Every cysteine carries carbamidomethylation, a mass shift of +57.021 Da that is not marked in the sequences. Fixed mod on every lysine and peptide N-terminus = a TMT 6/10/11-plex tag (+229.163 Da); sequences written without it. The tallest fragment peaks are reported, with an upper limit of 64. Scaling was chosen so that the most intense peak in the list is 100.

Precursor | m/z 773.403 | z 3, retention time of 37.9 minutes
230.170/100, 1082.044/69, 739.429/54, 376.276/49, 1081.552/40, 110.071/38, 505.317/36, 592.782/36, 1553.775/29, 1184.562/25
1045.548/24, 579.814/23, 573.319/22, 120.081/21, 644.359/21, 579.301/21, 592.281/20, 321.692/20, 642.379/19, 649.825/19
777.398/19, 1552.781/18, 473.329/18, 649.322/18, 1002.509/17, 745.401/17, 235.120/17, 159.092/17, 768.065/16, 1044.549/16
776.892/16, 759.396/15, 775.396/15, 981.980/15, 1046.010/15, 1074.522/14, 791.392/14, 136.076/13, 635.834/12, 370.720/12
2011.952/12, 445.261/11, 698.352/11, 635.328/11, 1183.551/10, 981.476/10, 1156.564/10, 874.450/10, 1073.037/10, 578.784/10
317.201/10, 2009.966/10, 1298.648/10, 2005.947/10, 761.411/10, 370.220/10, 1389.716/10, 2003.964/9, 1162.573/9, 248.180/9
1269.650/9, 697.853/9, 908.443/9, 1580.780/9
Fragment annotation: 376.276 [y1], 505.317 [y2], 642.379 [y3], 321.692 [y3++], 739.429 [y4], 370.220 [y4++], 317.201 [b1], 445.261 [b3], 573.319 [b4], 644.359 [b5], 745.401 [b6], 1183.551 [b9], 1269.650 [y8-NH3], 635.328 [y8-NH3++], 110.071 [imm H], 159.092 [imm W], 230.170 [intact tag], 635.834 [y8-NH3++ 13C]
Sequences that fit:
#1 SGAQATWTELPWPHEK and a sodium ion in place of a proton (+21.982 Da), position not fixed by the fragments, 90%
Protein match: Hemopexin (HPX, P02790); Location: 387-402; Species: Homo sapiens; Precursor neutral mass: 2317.187 Da

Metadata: In terms of species, the sample is from Homo sapiens. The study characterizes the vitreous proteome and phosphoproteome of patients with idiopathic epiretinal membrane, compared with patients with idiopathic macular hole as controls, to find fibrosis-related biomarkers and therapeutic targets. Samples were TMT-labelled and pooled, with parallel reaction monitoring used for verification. Sample conditions: material: vitreous humor. Digestion of the proteins employed trypsin. For these measurements the instrument was Orbitrap Exploris 480 and fragmentation was done by HCD.